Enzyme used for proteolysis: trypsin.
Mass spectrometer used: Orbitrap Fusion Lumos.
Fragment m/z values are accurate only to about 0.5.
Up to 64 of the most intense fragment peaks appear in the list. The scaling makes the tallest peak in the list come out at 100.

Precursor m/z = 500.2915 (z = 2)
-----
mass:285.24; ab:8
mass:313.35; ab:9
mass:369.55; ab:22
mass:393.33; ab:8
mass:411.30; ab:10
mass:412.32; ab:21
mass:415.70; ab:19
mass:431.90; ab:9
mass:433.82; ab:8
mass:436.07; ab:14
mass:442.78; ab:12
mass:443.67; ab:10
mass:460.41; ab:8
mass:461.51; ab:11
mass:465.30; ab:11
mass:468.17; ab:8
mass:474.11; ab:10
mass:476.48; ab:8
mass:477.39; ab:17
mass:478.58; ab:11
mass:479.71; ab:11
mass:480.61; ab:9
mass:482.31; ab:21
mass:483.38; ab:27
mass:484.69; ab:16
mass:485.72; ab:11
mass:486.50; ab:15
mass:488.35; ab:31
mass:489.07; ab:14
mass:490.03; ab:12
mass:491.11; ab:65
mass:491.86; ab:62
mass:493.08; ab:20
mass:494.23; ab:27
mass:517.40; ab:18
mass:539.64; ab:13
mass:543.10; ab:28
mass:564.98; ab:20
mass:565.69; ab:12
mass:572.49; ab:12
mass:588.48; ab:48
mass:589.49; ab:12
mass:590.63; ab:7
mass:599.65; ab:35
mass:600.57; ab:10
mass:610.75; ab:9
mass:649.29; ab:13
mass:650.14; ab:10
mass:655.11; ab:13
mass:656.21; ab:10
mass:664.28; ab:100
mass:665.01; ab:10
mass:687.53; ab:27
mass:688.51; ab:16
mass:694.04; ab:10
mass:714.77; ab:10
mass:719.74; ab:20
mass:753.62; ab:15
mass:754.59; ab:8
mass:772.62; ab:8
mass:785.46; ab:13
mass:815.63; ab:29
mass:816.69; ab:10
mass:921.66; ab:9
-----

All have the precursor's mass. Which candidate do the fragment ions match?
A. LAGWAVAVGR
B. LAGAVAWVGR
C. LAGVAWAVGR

B; LAGAVAWVGR. b and y ion matches: 3 for A, 8 for B and 4 for C.

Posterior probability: 99%
Peaks accounted for: 285.24 is a4, 313.35 is b4 or y3-H2O, 412.32 is b5, 483.38 is b6, 491.11 is parent-H2O 2+, 517.40 is y4, 588.48 is y5, 589.49 is y5 isotope, 687.53 is y6, 688.51 is y6 isotope, 815.63 is y8, 816.69 is y8 isotope